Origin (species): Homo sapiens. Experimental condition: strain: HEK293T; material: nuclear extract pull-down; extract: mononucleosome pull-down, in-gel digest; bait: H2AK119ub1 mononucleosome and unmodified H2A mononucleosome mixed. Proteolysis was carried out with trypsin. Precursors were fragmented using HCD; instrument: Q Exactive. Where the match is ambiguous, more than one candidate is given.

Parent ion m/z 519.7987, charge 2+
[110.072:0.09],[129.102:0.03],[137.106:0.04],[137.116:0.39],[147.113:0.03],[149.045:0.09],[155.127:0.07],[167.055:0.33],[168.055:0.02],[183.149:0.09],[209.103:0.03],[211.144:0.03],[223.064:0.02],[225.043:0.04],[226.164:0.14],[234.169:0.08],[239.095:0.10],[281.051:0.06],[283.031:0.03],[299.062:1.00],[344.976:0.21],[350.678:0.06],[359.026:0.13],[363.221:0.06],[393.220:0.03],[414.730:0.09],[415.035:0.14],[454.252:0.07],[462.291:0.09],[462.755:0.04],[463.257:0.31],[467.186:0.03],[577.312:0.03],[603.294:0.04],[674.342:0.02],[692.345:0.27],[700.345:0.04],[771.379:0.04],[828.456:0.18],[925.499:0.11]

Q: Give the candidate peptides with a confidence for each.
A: LPK(+8)DDVHAK(+8)
Match probability: 99%

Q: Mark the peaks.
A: {"110.07": "imm H", "137.12": "y1-H2O", "155.13": "y1", "183.15": "a2", "211.14": "b2", "226.16": "y2", "363.22": "y3", "414.73": "y7 2+", "454.25": "y8-H2O 2+", "462.29": "y4", "463.26": "y8 2+", "467.19": "int(DDVH)", "577.31": "b5", "674.34": "y6-H2O", "692.35": "y6", "700.35": "int(PK(+8)DDVH)", "828.46": "y7", "925.50": "y8"}

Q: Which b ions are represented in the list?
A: b2 and b5.